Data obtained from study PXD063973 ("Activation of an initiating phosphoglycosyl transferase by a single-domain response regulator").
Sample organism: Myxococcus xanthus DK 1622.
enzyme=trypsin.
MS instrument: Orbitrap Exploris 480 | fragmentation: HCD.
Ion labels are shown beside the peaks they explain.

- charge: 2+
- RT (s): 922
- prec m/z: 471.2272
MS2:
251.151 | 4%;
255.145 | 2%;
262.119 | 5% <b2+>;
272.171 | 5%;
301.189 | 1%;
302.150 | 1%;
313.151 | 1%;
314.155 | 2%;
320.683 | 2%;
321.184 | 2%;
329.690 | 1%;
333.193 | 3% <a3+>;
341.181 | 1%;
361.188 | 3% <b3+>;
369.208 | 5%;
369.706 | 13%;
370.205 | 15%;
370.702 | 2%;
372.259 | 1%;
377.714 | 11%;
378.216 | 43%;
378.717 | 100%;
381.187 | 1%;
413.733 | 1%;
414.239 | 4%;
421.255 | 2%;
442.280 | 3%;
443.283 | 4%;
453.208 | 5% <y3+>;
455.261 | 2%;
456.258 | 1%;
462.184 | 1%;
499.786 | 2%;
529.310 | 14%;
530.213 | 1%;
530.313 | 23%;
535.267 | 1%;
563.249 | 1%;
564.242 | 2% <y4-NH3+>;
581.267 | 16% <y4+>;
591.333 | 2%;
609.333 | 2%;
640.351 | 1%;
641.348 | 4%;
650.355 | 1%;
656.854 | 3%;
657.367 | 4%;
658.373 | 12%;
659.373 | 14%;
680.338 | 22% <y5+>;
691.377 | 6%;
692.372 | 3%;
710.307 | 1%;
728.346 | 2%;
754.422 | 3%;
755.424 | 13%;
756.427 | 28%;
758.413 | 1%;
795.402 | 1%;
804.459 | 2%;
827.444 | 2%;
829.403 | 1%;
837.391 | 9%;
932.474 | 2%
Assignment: NFVQYDR (more likely than not)
Likely co-fragmented peptide: LAPQSGLPR (2+, m/z 469.77): y2+ 272.17, y4+ 442.28, y5+ 529.31, y6+ 657.37, y7+ 754.42